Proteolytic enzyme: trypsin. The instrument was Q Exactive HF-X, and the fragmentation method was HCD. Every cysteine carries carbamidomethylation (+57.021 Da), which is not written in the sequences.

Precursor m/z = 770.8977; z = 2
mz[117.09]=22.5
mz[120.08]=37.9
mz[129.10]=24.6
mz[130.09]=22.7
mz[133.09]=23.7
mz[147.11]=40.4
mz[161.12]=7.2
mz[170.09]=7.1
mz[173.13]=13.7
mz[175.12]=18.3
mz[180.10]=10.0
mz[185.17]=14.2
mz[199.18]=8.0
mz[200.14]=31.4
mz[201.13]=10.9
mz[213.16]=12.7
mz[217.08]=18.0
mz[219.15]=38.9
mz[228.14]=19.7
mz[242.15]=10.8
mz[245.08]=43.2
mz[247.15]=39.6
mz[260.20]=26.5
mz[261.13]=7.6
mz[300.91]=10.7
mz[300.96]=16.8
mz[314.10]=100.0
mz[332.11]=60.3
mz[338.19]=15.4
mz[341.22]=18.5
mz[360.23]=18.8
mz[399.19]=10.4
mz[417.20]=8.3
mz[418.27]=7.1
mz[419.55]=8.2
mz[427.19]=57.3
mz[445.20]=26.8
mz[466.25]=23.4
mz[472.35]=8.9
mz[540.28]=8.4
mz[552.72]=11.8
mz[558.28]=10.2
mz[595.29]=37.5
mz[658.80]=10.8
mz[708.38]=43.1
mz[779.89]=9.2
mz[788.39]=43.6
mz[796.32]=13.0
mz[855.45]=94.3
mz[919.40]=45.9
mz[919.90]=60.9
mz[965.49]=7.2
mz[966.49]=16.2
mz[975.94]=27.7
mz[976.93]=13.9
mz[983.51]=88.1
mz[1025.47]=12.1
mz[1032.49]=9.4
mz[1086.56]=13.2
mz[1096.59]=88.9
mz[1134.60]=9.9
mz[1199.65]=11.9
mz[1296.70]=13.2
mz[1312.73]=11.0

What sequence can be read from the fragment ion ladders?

For precursor m/z 770.8977 and charge 2+: neutral mass 1539.781 Da.

The y ions, taken from the C-terminus, build up from water plus a proton (19.018):
y1 175.12: +156.10 = R
y2 338.19: +163.07 = Y
y3 466.25: +128.06 = Q
y4 595.29: +129.04 = E
y5 708.38: +113.09 = L/I
y6 855.45: +147.07 = F
y7 983.51: +128.06 = Q
y8 1096.59: +113.08 = L/I
MH+ exceeds the last y ion by 444.20, corresponding to a gap (residues unknown)

In the b series, reading runs from the N-terminus and begins at a proton (1.007):
b2 245.08: +244.07 = maybe D + E, or M(+15.99) + P; order not shown
b3 332.11: +87.03 = S
b4 445.20: +113.09 = L/I
b5 558.28: +113.08 = L/I

Combined: [244.07]SLLQFLEQYR. These steps give only the mass of each gap. Mass does not tell L from I, so L stands for either.

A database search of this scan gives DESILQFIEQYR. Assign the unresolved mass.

The gap of 244.07 is DE, calculated 244.070.
Calculated mass 1539.757 Da; observed 1539.781 Da.

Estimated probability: 0.99
What each peak is: 120.08 (immonium F), 173.13 (internal-SI-CO), 175.12 (y1), 201.13 (internal-SI), 217.08 (a2), 242.15 (internal-LQ), 245.08 (b2), 314.10 (b3-H2O), 332.11 (b3), 338.19 (y2), 417.20 (a4), 427.19 (b4-H2O), 445.20 (b4), 466.25 (y3), 540.28 (b5-H2O), 558.28 (b5), 595.29 (y4), 708.38 (y5), 855.45 (y6), 965.49 (y7-H2O), 983.51 (y7), 1096.59 (y8)